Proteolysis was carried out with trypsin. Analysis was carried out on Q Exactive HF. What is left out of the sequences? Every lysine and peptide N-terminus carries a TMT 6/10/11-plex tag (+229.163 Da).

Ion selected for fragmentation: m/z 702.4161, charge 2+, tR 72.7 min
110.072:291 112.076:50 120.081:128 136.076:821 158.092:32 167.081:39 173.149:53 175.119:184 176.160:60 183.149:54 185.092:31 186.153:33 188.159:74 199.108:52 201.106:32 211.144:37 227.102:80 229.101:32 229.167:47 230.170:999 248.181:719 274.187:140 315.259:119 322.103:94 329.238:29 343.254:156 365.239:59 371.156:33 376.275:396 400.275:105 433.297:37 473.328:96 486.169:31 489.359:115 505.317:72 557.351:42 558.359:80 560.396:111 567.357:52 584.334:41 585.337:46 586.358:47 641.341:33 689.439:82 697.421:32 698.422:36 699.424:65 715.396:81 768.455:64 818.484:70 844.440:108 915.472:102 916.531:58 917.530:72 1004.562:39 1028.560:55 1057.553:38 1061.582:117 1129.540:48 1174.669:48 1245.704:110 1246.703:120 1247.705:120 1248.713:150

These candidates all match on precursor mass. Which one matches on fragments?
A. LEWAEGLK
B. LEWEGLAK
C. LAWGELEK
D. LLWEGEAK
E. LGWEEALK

LGWEEALK, option E. Ion types: b and y; matched: 6 for A, 6 for B, 5 for C, 4 for D and 14 for E.

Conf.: 99%
Assignments: y1+ (376.275), y2+ (489.359), y3+ (560.396), y4+ (689.439), y5+ (818.484), y6+ (1004.562), y7+ (1061.582), b1+ (343.254), b2+ (400.275), b3+ (586.358), b4+ (715.396), b5+ (844.440), b6+ (915.472), b7+ (1028.560), a1+ (315.259), a3+ (558.359), intact tag (230.170)